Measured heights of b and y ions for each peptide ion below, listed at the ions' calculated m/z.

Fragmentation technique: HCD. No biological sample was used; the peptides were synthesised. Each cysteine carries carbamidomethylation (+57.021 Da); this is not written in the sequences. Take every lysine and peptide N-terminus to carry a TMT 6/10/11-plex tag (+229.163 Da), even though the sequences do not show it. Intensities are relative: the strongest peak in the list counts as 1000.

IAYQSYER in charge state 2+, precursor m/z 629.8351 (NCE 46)
'175.119': 1000 [y1]
'304.162': 100 [y2]
'343.254': 610 [b1]
'414.291': 970 [b2]
'467.225': 80 [y3]
'554.257': 100 [y4]
'577.355': 520 [b3]
'682.315': 40 [y5]
'705.413': 290 [b4]
'792.445': 100 [b5]
'845.379': 40 [y6]
'916.416': 100 [y7]

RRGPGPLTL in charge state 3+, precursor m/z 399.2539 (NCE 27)
'132.102': 480 [y1]
'233.150': 370 [y2]
'271.690': 20 [b2²⁺]
'300.201': 30 [b3²⁺]
'377.238': 70 [b5²⁺]
'425.764': 110 [b6²⁺]
'482.306': 1000 [b7²⁺]
'532.830': 590 [b8²⁺]

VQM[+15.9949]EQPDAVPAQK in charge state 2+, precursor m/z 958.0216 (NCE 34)
'329.239': 190 [b1]
'376.276': 180 [y1]
'457.297': 160 [b2]
'504.334': 100 [y2]
'575.371': 20 [y3]
'604.333': 30 [b3]
'672.424': 1000 [y4]
'733.375': 70 [b4]
'771.493': 70 [y5]
'842.530': 180 [y6]
'861.434': 140 [b5]
'957.557': 70 [y7]
'1054.609': 210 [y8]
'1073.513': 60 [b7]
'1144.551': 50 [b8]
'1182.668': 30 [y9]
'1243.619': 80 [b9]
'1311.711': 10 [y10]

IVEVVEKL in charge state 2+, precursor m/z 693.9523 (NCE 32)
'343.254': 1000 [b1]
'442.323': 460 [b2]
'473.295': 20 [y6²⁺]
'489.360': 380 [y2]
'571.365': 510 [b3]
'618.402': 300 [y3]
'628.405': 800 [b7²⁺]
'670.434': 400 [b4]
'717.471': 400 [y4]
'769.502': 240 [b5]
'816.539': 280 [y5]
'898.545': 220 [b6]
'945.582': 320 [y6]
'1044.650': 640 [y7]

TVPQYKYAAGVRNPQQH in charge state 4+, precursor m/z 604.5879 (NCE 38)
'156.077': 1000 [y1]
'284.135': 30 [y2]
'331.218': 250 [b1]
'430.286': 590 [b2]
'509.247': 50 [y4]
'588.363': 280 [b6²⁺]
'598.354': 110 [b12³⁺]
'623.290': 10 [y5]
'636.368': 140 [b13³⁺]
'655.398': 150 [b4]
'662.688': 20 [y15³⁺]
'668.719': 60 [b14³⁺]
'669.895': 90 [b7²⁺]
'705.413': 90 [b8²⁺]
'711.405': 280 [b15³⁺]
'740.932': 50 [b9²⁺]
'754.092': 190 [b16³⁺]
'769.443': 60 [b10²⁺]
'779.391': 10 [y6]
'799.442': 10 [y12²⁺]
'818.461': 40 [b5]
'818.977': 30 [b11²⁺]
'880.973': 10 [y13²⁺]
'897.027': 10 [b12²⁺]
'935.481': 20 [y8]
'993.529': 20 [y15²⁺]
'1006.518': 40 [y9]
'1066.604': 20 [b15²⁺]
'1077.555': 30 [y10]
'1240.618': 20 [y11]

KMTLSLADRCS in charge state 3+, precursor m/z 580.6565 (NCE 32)
'106.050': 90 [y1]
'266.081': 210 [y2]
'294.218': 350 [b1²⁺]
'359.738': 210 [b2²⁺]
'410.262': 490 [b3²⁺]
'422.182': 580 [y3]
'466.804': 390 [b4²⁺]
'510.320': 460 [b5²⁺]
'566.862': 480 [b6²⁺]
'602.380': 340 [b7²⁺]
'608.246': 190 [y5]
'659.894': 1000 [b8²⁺]
'808.362': 320 [y7]
'921.446': 160 [y8]
'1022.494': 100 [y9]
'1153.534': 110 [y10]

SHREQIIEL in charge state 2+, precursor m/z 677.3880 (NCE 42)
'132.102': 113 [y1]
'261.145': 52 [y2]
'317.202': 134 [b1]
'370.206': 577 [b4²⁺]
'434.235': 1000 [b5²⁺]
'454.261': 186 [b2]
'490.777': 433 [b6²⁺]
'547.319': 196 [b7²⁺]
'610.362': 41 [b3]
'611.841': 175 [b8²⁺]
'739.405': 72 [b4]
'867.463': 155 [b5]
'900.515': 41 [y7]
'980.547': 82 [b6]
'1037.574': 103 [y8]

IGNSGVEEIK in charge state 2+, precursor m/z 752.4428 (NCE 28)
'343.254': 820 [b1]
'376.276': 1000 [y1]
'400.276': 240 [b2]
'489.360': 650 [y2]
'514.319': 290 [b3]
'601.351': 210 [b4]
'618.402': 330 [y3]
'658.372': 170 [b5]
'747.445': 430 [y4]
'757.441': 310 [b6]
'846.513': 90 [y5]
'886.483': 340 [b7]
'903.535': 300 [y6]
'990.567': 250 [y7]
'1015.526': 540 [b8]
'1104.610': 100 [y8]
'1128.610': 320 [b9]
'1161.631': 700 [y9]

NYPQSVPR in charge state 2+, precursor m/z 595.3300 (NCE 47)
'175.119': 290 [y1]
'272.172': 430 [y2]
'344.213': 730 [b1]
'371.240': 50 [y3]
'458.272': 80 [y4]
'507.276': 1000 [b2]
'604.329': 40 [b3]
'683.383': 270 [y6]
'732.388': 200 [b4]
'819.420': 200 [b5]
'846.447': 60 [y7]

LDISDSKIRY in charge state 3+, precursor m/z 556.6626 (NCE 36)
'182.081': 40 [y1]
'338.182': 40 [y2]
'343.254': 110 [b1]
'448.282': 1000 [y5²⁺]
'451.266': 20 [y3]
'458.281': 630 [b2]
'505.795': 30 [y6²⁺]
'549.311': 50 [y7²⁺]
'571.365': 170 [b3]
'605.853': 540 [y8²⁺]
'609.361': 500 [b7²⁺]
'658.397': 90 [b4]
'663.367': 190 [y9²⁺]
'665.903': 180 [b8²⁺]
'773.424': 640 [b5]
'860.456': 10 [b6]
'895.556': 30 [y5]
'1010.583': 10 [y6]
'1097.615': 40 [y7]
'1210.699': 10 [y8]
'1325.726': 20 [y9]